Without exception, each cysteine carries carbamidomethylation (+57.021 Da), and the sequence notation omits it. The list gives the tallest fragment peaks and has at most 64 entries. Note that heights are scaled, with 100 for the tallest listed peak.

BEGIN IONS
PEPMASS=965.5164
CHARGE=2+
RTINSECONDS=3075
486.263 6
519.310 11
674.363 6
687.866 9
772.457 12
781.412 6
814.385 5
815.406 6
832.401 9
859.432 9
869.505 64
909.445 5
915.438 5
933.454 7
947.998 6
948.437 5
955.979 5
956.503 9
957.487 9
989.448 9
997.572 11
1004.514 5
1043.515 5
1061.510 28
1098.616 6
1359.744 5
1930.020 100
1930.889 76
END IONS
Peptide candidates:
1. VISGESTSATQPPGVTTLGK	probable
Mods: none | Elemental formula: C82H140N22O31 | Bond coverage: 7 of 19 | Termini: one end was not made by the enzyme
Fragment matches: 486.263 b5; 519.310 y5; 772.457 y8; 814.385 b9-H2O; 832.401 b9; 859.432 y18++; 869.505 y9; 915.438 b10-H2O; 933.454 b10; 956.503 precursor-H2O++; 997.572 y10; 1043.515 b11-H2O; 1061.510 b11; 1098.616 y11; 1930.020 precursor

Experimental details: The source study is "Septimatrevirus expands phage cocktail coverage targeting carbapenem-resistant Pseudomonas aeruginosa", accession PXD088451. The peptides come from proteins digested with trypsin. Analysis was carried out on timsTOF HT.